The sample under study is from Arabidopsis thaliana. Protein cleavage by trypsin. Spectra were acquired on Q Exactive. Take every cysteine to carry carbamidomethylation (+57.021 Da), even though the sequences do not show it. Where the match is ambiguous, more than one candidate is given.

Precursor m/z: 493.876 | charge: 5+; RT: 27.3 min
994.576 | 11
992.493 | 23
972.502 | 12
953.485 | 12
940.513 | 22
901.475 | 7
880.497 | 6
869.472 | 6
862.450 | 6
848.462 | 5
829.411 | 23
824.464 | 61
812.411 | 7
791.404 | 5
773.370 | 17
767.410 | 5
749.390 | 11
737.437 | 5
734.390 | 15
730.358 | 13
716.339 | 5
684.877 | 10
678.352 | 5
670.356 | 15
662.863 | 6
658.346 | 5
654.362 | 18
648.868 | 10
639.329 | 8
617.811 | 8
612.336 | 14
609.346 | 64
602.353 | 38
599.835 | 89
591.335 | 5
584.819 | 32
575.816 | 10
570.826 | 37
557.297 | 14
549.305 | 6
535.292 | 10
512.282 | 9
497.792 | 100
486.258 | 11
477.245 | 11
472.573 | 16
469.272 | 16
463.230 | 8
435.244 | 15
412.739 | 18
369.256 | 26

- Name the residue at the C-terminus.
  Lysine, i.e. K.

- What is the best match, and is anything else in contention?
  {"DIKEATDKPVAVGFGISKPEHVK": 0.99}

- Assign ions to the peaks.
  412.74  y7^2+
463.23  internal-PEHV
469.27  y8^2+
486.26  b4
497.79  y9^2+
512.28  y4
549.31  b10^2+
557.30  b5
575.82  b11-H2O^2+
584.82  b11^2+
591.34  y5-H2O
599.84  y11^2+
609.35  y5
654.36  b13-NH3^2+
658.35  b6
662.86  b13^2+
684.88  y13^2+
737.44  y6
773.37  b7
824.46  y7
901.48  b8
994.58  y9

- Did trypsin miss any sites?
  Count: 1. Location: after K3.

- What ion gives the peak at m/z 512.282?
  m/z 512.282, ion y4, the last 4 residues (EHVK), charge 1+.

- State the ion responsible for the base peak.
  m/z 497.792 represents y9^2+, namely the last 9 residues (GISKPEHVK), charge 2+.